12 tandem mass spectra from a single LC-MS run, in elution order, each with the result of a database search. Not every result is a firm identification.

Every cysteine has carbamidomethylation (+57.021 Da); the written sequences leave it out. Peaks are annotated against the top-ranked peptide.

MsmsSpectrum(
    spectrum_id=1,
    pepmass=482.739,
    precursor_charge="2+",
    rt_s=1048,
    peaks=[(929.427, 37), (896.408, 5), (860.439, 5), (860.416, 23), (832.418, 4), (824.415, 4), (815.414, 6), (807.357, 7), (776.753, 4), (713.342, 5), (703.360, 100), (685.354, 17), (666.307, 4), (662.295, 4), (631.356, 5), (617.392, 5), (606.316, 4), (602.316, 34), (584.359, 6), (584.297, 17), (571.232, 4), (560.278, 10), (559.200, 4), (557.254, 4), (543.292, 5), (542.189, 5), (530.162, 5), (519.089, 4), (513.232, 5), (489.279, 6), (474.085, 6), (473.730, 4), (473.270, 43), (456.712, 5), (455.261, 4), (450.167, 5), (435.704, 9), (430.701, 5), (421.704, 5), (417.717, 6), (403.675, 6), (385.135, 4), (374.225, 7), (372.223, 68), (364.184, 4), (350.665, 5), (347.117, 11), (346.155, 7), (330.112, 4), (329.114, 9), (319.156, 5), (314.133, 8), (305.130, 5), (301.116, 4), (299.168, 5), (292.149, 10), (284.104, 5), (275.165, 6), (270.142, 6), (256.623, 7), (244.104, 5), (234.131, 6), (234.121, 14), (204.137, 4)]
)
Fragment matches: 204.14 y2; 234.12 a2; 244.10 b2-H2O; 270.14 int(TPA); 372.22 y4; 455.26 y5-H2O; 473.27 y5; 473.73 p-H2O++; 584.30 y6-H2O; 602.32 y6; 685.35 y7-H2O; 703.36 y7; 832.42 y8-H2O
Interpretation: NFTETPAGK
How sure: high

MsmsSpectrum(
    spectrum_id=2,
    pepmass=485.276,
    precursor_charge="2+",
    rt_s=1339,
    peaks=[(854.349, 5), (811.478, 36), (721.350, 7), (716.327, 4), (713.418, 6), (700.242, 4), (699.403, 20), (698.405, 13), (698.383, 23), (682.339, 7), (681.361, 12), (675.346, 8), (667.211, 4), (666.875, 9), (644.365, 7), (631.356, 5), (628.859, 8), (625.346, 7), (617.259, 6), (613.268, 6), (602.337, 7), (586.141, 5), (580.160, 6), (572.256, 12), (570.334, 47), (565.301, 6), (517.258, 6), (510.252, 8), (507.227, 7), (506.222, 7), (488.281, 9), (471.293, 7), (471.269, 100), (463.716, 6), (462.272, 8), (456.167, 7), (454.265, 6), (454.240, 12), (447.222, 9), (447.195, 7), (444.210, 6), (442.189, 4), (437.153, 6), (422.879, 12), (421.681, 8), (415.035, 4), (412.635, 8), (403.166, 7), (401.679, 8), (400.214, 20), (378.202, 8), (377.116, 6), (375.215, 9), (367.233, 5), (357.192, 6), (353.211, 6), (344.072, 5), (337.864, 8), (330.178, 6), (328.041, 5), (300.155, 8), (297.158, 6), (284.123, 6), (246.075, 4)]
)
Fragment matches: 297.16 int(PAGA); 357.19 y4-NH3; 400.21 b4; 454.24 y5-NH3; 471.27 y5; 570.33 y6; 681.36 y7-NH3; 698.41 y7; 811.48 y8
Interpretation: ASIQVPAGAR
How sure: fairly high

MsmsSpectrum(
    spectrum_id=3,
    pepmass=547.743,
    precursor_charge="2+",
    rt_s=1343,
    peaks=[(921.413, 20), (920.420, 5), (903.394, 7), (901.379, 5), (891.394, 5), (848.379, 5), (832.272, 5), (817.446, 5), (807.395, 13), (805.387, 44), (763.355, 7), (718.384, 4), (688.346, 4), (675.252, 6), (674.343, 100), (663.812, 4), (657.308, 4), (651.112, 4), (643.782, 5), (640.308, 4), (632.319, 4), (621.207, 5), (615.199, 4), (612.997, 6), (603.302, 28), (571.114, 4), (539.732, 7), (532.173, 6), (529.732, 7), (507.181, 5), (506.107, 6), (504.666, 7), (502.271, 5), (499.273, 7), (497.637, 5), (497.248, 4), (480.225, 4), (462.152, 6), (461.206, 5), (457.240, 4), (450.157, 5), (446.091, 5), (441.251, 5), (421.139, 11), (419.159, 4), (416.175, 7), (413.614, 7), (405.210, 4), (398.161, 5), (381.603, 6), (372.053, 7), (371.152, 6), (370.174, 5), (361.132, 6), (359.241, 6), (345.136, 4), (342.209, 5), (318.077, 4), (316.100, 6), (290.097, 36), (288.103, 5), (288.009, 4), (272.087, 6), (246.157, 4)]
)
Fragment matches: 246.16 y2; 272.09 b3-H2O; 290.10 b3; 342.21 y3-NH3; 359.24 y3; 421.14 b4; 457.24 y4-NH3; 603.30 y5; 621.21 b6; 657.31 y6-NH3; 674.34 y6; 805.39 y7; 903.39 y8-NH3; 920.42 y8
Interpretation: SSDMAEDLAR
How sure: high

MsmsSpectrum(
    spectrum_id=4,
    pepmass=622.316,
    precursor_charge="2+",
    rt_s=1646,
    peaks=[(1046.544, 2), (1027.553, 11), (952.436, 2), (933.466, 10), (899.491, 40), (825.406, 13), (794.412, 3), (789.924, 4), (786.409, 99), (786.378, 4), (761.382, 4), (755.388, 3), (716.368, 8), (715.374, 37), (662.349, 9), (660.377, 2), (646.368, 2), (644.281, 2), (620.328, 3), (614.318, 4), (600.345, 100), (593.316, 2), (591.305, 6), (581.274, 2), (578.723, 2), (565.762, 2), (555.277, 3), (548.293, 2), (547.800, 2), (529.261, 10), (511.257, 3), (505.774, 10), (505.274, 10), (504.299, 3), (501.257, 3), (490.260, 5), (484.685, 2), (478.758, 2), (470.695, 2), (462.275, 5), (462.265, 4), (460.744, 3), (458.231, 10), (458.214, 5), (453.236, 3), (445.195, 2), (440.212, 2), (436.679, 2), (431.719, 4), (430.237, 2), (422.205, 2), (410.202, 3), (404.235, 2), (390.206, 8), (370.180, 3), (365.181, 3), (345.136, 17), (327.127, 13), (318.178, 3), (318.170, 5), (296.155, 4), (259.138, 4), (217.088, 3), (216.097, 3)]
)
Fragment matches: 216.10 int(NT); 259.14 y2-NH3; 327.13 b3-H2O; 345.14 b3; 390.21 y3; 440.21 b4-H2O; 458.23 b4; 505.27 y9-H2O++; 505.77 y9-NH3++; 511.26 b5-H2O; 529.26 b5; 600.35 y5; 644.28 b6; 715.37 y6; 786.41 y7; 899.49 y8; 1027.55 y9
Interpretation: DTQIADPLNTR
How sure: high

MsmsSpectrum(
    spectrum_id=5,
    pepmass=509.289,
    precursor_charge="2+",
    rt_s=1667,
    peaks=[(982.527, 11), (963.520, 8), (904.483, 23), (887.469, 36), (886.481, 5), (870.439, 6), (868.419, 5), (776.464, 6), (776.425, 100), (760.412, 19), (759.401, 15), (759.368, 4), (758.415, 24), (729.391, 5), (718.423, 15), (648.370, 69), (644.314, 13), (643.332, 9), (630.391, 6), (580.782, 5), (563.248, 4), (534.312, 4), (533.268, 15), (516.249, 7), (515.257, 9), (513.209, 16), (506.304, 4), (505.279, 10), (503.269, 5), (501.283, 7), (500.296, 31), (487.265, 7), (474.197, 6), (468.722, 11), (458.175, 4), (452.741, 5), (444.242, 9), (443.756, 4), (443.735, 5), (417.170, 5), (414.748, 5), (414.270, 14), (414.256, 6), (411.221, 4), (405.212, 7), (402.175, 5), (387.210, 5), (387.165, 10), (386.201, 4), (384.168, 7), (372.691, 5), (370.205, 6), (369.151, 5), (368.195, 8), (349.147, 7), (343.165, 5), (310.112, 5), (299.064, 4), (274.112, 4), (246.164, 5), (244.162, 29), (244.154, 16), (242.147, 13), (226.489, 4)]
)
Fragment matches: 242.15 b2; 244.16 y2; 370.21 b3; 405.21 int(FSGL); 414.27 y4; 443.74 y8-H2O++; 444.24 y8-NH3++; 452.74 y8++; 643.33 b6-H2O; 644.31 b6-NH3; 648.37 y6; 758.42 y7-H2O; 759.40 y7-NH3; 776.43 y7; 886.48 y8-H2O; 887.47 y8-NH3; 904.48 y8
Interpretation: LQQFSGLPK
How sure: high

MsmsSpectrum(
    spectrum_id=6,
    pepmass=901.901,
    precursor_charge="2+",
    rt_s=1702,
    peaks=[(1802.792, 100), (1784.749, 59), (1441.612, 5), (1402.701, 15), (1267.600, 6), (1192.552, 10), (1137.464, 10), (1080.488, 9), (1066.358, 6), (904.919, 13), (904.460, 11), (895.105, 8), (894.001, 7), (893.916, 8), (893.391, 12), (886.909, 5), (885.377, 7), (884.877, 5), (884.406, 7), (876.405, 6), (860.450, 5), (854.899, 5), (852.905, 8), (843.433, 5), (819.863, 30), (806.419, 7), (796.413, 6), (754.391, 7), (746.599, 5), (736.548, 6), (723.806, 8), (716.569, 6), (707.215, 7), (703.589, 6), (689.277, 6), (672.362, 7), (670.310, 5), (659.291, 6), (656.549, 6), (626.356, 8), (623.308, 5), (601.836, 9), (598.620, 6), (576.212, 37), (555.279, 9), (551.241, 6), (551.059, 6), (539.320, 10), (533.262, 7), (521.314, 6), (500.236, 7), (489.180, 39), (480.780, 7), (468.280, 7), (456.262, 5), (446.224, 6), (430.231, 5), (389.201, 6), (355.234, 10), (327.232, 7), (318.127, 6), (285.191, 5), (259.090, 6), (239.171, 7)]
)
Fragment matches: 259.09 y2-NH3; 389.20 y3; 446.22 y4; 533.26 y5; 670.31 y6; 819.86 b14-NH3++; 876.41 y8-H2O; 893.39 p-NH3++; 1080.49 y9; 1802.79 p
Interpretation: QSGTYWWHSHSGLQE
How sure: low

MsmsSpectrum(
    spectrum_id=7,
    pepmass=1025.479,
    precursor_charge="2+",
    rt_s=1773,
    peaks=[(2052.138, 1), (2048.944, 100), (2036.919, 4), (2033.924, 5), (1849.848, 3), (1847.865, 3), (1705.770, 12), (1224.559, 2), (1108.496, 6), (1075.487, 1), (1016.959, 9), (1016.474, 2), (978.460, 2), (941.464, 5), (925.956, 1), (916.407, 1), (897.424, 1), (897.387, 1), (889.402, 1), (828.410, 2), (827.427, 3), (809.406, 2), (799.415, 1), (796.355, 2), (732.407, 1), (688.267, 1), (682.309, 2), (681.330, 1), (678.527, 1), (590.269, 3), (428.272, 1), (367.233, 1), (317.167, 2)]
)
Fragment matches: 681.33 y6; 796.36 y7; 809.41 b9-H2O; 827.43 b9; 916.41 y18-NH3++; 941.46 b10; 1016.47 p-NH3++; 1108.50 y10; 2048.94 p
Interpretation: VTNIGGDGLNPNTDFSQGSR at M+1
How sure: medium

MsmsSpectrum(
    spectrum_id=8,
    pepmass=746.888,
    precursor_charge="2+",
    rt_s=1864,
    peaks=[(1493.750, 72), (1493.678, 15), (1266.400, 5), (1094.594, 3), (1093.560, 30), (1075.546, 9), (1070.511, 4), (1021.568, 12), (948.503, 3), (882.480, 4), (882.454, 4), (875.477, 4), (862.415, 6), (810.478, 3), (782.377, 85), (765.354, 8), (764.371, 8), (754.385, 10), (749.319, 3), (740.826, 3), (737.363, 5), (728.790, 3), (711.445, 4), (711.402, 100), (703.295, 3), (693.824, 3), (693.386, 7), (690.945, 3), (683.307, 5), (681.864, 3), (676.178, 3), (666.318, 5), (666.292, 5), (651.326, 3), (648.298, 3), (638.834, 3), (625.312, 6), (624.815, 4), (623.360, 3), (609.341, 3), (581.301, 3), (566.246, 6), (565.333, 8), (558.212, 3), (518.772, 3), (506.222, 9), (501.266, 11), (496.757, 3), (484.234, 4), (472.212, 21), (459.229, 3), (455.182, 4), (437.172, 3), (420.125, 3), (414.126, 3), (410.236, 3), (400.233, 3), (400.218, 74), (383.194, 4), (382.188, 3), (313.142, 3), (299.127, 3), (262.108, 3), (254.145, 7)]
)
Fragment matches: 383.19 y4-NH3; 400.22 y4; 455.18 b5-NH3; 472.21 b5; 484.23 y5-NH3; 501.27 y5; 565.33 int(PLTPGV); 666.29 b7-NH3; 683.31 b7; 693.39 y7-H2O; 711.40 y7; 754.39 a8; 764.37 b8-H2O; 765.35 b8-NH3; 782.38 b8; 810.48 y8; 1021.57 y10; 1075.55 b11-H2O; 1093.56 b11
Interpretation: AQSNAPNVPLTPGVQ
How sure: fairly high

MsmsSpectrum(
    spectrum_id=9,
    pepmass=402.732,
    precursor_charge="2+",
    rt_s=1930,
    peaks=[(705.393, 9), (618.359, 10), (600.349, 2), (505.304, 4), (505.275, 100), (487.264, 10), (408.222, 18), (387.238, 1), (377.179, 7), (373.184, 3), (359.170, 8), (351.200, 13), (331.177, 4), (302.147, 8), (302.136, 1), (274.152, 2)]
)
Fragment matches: 302.15 int(PGF); 351.20 y3; 359.17 int(PGFG); 408.22 y4; 505.28 y5; 618.36 y6; 705.39 y7
Interpretation: VSIPGFGK
How sure: high

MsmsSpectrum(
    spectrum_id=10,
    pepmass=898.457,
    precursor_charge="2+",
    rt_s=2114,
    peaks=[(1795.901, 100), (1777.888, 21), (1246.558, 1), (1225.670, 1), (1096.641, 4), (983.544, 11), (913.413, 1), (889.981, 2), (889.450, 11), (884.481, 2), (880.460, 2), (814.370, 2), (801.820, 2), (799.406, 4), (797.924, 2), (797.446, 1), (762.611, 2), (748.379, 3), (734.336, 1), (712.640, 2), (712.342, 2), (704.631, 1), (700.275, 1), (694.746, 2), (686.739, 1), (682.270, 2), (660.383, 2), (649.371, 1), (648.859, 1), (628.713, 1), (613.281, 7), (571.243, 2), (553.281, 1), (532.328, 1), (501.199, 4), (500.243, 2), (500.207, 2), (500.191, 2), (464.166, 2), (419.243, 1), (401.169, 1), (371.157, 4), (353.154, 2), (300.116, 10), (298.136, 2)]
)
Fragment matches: 298.14 b3; 353.15 int(SHQ); 371.16 int(APSD); 419.24 y3; 500.19 b5; 532.33 y4; 571.24 b6; 613.28 int(PSDAQ(+0.98)I); 648.86 y11++; 660.38 y5; 682.27 b7-H2O; 700.28 b7; 797.45 y6; 884.48 y7; 889.45 p-H2O++; 983.54 y8; 1096.64 y9; 1225.67 y10; 1246.56 b12-H2O; 1795.90 p
Interpretation: EAPSDAQ(+0.98)IVSHQLMLR
How sure: high

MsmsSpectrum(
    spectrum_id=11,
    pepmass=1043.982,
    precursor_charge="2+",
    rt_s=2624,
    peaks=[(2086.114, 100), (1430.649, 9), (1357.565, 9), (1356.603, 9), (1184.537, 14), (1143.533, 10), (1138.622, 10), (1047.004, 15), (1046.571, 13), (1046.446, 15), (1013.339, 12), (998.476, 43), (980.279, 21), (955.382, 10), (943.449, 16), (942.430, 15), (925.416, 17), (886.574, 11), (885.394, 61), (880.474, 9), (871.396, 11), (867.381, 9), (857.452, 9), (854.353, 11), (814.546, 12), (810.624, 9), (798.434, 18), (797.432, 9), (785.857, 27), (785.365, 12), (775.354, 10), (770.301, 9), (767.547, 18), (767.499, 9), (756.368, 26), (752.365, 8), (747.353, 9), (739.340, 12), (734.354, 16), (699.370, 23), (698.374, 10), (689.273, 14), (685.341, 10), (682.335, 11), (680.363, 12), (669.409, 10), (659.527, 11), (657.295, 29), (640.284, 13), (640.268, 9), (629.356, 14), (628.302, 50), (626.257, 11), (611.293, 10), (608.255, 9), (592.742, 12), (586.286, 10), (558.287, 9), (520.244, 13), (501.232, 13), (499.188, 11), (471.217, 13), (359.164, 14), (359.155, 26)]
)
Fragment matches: 471.22 b5; 640.27 b6-NH3; 657.30 b6; 739.34 b7-NH3; 747.35 y7; 756.37 b7; 854.35 b8-NH3; 871.40 b8; 925.42 b9-NH3; 942.43 b9; 1430.65 y14
Interpretation: DINGAWVDAPVSDQTAADIE
How sure: fairly high

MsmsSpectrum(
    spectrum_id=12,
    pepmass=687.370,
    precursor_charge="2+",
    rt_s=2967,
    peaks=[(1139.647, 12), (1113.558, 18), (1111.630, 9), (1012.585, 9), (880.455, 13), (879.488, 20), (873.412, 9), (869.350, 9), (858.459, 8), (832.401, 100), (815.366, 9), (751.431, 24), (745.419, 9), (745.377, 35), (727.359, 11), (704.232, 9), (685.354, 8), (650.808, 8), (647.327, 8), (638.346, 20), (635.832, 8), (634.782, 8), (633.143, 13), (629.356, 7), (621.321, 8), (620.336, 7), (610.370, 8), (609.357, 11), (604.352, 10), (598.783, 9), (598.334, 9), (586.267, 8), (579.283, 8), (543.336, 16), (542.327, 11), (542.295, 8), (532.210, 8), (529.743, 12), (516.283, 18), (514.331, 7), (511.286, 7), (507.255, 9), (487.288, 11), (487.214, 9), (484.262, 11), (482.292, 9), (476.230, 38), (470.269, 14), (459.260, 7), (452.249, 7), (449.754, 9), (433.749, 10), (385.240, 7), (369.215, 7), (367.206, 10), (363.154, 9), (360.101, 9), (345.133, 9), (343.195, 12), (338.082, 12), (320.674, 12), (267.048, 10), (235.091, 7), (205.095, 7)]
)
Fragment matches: 235.09 y2; 343.20 int(TLQ); 363.15 y3; 369.22 int(PALS); 476.23 y4; 511.29 int(PATLQ); 542.33 b5; 629.36 b6; 727.36 y7-H2O; 745.38 y7; 815.37 y8-NH3; 832.40 y8; 1113.56 y11; 1139.65 b11
Interpretation: FLPALSPATLQSE
How sure: high

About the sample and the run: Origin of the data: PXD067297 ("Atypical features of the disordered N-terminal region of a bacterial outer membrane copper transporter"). Sample from Caulobacter vibrioides NA1000. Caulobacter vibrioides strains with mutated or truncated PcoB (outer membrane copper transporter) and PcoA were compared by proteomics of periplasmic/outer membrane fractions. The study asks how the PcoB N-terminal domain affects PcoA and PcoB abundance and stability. The sample: strain: NA1000; medium: PYE. The sample was digested using trypsin. Spectra were acquired on timsTOF Pro.